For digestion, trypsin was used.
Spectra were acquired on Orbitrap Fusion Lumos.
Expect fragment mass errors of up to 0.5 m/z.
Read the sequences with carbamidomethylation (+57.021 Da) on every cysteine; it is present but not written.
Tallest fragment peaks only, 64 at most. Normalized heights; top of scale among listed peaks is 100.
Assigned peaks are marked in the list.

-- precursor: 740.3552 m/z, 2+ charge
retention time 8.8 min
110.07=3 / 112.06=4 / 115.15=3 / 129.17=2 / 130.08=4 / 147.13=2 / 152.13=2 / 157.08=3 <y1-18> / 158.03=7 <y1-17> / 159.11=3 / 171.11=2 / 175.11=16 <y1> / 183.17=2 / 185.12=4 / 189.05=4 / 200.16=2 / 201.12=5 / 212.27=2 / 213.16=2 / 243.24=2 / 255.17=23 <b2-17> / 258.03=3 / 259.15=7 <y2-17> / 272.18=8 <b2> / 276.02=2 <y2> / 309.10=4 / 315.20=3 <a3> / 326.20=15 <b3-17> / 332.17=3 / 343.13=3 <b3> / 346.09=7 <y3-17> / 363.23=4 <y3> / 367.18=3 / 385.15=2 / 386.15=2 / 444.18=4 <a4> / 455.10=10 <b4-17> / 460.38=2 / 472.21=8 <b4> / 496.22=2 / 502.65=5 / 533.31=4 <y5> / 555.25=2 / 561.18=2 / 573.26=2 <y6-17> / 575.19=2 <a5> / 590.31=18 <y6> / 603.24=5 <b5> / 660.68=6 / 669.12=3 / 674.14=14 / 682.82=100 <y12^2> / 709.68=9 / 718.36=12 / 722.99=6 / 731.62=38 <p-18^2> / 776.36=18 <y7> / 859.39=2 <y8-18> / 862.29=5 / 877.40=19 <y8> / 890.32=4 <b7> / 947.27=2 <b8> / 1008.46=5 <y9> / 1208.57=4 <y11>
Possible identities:
#1 DRAEMTWGGLSTR - 0.99
Calculated mass: 1478.6936 Da
Share of listed intensity explained: 72%
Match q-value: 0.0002
Order not shown by the fragments: G9-L10